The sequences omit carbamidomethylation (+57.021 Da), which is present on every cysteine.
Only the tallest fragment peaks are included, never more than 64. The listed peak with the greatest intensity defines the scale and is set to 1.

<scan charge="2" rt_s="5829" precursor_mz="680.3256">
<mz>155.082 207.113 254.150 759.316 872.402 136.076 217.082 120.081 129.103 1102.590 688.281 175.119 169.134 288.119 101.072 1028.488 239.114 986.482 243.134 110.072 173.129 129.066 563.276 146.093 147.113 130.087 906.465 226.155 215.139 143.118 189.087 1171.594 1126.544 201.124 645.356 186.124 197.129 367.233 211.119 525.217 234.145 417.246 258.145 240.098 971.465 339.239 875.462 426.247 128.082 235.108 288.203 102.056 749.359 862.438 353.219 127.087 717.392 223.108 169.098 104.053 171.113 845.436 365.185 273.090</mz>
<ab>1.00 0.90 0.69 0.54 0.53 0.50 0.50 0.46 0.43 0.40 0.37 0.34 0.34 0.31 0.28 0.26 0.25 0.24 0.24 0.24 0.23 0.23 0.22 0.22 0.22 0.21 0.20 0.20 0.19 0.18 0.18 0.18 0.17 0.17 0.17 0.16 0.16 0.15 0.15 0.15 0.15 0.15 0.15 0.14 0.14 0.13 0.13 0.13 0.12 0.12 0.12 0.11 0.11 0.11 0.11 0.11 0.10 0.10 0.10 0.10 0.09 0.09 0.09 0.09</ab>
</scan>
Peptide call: SFPGVLAYCMSK
Certainty: very high, 99%
PTMs: only the fixed ones
Molecular formula: C61H94N14O17S2
Calculated monoisotopic mass: 1358.6363 Da
Precursor error: +0.3 ppm
Backbone bonds with an ion: 10 of 11
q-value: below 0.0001
Source protein: Ketoreductase domain-containing protein (zgc:101858, A0A8C4EW18)
Residues: 156-167
Observed mass: 1358.637 Da
Order taken from the database: S1-F2
Peak annotations: 104.053 (immonium M); 120.081 (immonium F); 129.103 (y1-H2O+); 130.087 (y1-NH3+); 136.076 (immonium Y); 147.113 (y1+); 207.113 (a2+); 234.145 (y2+); 235.108 (b2+); 254.150 (internal PGV); 365.185 (y3+); 367.233 (internal PGVL); 525.217 (y4+); 563.276 (y10++); 688.281 (y5+); 759.316 (y6+); 872.402 (y7+); 971.465 (y8+); 1028.488 (y9+)
Likely also present: QQPVNFLDLER (2+, m/z 679.86): 175.119 (y1+); 417.246 (y3+); 645.356 (y5+); 906.465 (y7+); 1102.590 (y9+)

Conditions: The sample comes from Dicentrarchus labrax. European seabass juveniles were fed plant-based diets with four dietary methionine levels (0.77%, 1%, 1.36% and 1.66% w/w; 1% is the reference diet) for 85 days in triplicate tanks. Liver proteomes of three fish per tank (nine per diet) were compared by label-free shotgun proteomics to assess the hepatic response to methionine supplementation. The sample: material: liver; time: 85 days of feeding. Proteins were cut into peptides with trypsin. Spectra were acquired on Q Exactive.